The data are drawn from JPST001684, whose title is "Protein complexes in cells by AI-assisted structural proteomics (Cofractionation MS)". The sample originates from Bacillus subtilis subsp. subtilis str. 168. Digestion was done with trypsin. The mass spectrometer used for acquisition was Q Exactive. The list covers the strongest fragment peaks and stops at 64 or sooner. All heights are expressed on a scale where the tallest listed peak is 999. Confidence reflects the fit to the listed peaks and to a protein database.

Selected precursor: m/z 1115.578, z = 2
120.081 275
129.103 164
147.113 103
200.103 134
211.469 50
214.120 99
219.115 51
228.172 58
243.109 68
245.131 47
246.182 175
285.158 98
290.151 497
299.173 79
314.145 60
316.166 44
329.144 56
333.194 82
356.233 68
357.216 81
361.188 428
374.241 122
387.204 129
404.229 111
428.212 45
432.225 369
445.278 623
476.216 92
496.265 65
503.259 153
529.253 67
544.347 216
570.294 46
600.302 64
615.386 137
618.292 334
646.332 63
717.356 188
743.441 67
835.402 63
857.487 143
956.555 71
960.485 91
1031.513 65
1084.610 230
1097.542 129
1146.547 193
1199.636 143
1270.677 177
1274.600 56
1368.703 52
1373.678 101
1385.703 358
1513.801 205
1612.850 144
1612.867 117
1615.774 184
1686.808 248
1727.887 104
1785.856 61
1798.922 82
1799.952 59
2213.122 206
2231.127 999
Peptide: AAFAAADVKDADQVNQAVAQVK [0.99]
Modified residues: none | Theoretical neutral mass: 2229.1390 Da | Intensity explained: 74% | Bond coverage: 19 of 21 | Protein: Uncharacterized oxidoreductase YoxD (yoxD, P14802) | Protein's organism: Bacillus subtilis | Precursor neutral mass: 2229.141 Da | Residues whose order the peaks leave open: A1-F3
Annotation: 120.081 imm. F; 129.103 y(1)-H2O; 147.113 y(1); 200.103 int. QA; 214.120 int. VN; 219.115 int. AF; 228.172 y(2)-H2O; 243.109 int. NQ; 246.182 y(2); 290.151 b(3); 299.173 int. QAV; 314.145 int. NQA; 329.144 int. AAAD; 333.194 a(4); 357.216 y(3)-NH3; 361.188 b(4); 374.241 y(3); 404.229 a(5); 432.225 b(5); 445.278 y(4); 503.259 b(6); 544.347 y(5); 615.386 y(6); 618.292 b(7); 717.356 b(8); 743.441 y(7); 835.402 b(17)-NH3++; 857.487 y(8); 956.555 y(9); 960.485 b(10); 1031.513 b(11); 1084.610 y(10); 1146.547 b(12); 1199.636 y(11); 1270.677 y(12); 1274.600 b(13); 1373.678 b(14); 1385.703 y(13); 1513.801 y(14); 1612.867 y(15); 1615.774 b(16); 1686.808 b(17); 1727.887 y(16); 1798.922 y(17)